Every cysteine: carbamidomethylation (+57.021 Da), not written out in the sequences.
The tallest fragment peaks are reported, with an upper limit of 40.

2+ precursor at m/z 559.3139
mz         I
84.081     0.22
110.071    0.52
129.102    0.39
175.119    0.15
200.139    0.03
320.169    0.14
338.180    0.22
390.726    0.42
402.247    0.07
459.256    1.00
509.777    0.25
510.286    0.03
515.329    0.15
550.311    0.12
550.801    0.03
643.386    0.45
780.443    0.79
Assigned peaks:
110.07 imm(H)
175.12 y1
320.17 b3-18
338.18 b3
390.73 y7^2
402.25 y4
459.26 y8^2
509.78 y9^2
515.33 y5
550.31 precursor-18^2
550.80 precursor-17^2
643.39 y6
780.44 y7
Likeliest peptide: VTHHQLGVAR (99%)
Molecular formula: C48H80N18O13 | Precursor error: -1.8 ppm | Bond coverage: 7 of 9 | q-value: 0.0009 | Protein: Zinc finger/thioredoxin putative domain-containing protein (PP_4819, Q88DK6) | Location: 18-27 | Taxon: Pseudomonas putida | Observed mass: 1116.613 Da | Stretches of unproven order: G7-A9

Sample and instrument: Sample species: Pseudomonas putida KT2440. Sample conditions: strain: PaW85 (KT2440 isogenic); material: whole cells; genotype: rluA deletion; medium: M9 glucose + casamino acids; time: mid-log phase. Proteins were subjected to digestion with trypsin. Instrument | LTQ Orbitrap XL.